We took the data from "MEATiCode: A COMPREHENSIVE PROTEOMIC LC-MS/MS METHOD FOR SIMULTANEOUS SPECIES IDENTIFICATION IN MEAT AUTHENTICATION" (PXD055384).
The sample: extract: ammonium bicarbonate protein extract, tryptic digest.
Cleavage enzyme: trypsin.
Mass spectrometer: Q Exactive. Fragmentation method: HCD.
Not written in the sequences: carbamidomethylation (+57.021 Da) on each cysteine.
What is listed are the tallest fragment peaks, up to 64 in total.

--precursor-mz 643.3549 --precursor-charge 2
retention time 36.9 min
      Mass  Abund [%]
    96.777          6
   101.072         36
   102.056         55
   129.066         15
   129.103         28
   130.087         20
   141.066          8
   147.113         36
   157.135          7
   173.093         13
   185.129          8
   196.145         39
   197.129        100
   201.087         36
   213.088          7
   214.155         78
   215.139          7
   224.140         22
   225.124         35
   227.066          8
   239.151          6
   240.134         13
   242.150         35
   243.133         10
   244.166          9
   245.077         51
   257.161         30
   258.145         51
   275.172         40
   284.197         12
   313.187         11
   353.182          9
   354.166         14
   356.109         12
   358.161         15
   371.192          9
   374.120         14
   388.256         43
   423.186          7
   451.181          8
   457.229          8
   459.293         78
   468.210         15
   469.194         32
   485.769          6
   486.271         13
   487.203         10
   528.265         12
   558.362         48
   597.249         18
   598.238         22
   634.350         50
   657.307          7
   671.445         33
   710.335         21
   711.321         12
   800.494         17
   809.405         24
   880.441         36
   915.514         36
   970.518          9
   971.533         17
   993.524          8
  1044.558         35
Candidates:
#1 QLEDELVALQK (confident)
Modified residues: none
Calculated monoisotopic mass: 1284.6925 Da
Error: +2.1 ppm
Matched intensity: 78%
Observed mass: 1284.695 Da
Interpreted peaks:
101.072,a1
102.056,immonium E
129.103,y1-H2O
130.087,y1-NH3
147.113,y1
157.135,int. AL-CO
185.129,int. AL
214.155,a2
215.139,int. LE-CO
224.140,b2-H2O
225.124,b2-NH3
227.066,int. ED-H2O
242.150,b2
243.133,int. LE
245.077,int. ED
257.161,y2-H2O
258.145,y2-NH3
275.172,y2
284.197,int. LVA
313.187,int. ALQ
353.182,b3-H2O
354.166,b3-NH3
356.109,int. EDE-H2O
358.161,int. LED
371.192,b3
374.120,int. EDE
388.256,y3
457.229,int. DELV
459.293,y4
468.210,b4-H2O
469.194,b4-NH3
487.203,int. LEDE
558.362,y5
597.249,b5-H2O
598.238,b5-NH3
634.350,prec-H2O^2+
671.445,y6
710.335,b6-H2O
711.321,b6-NH3
800.494,y7
809.405,b7-H2O
880.441,b8-H2O
915.514,y8
993.524,b9-H2O
1044.558,y9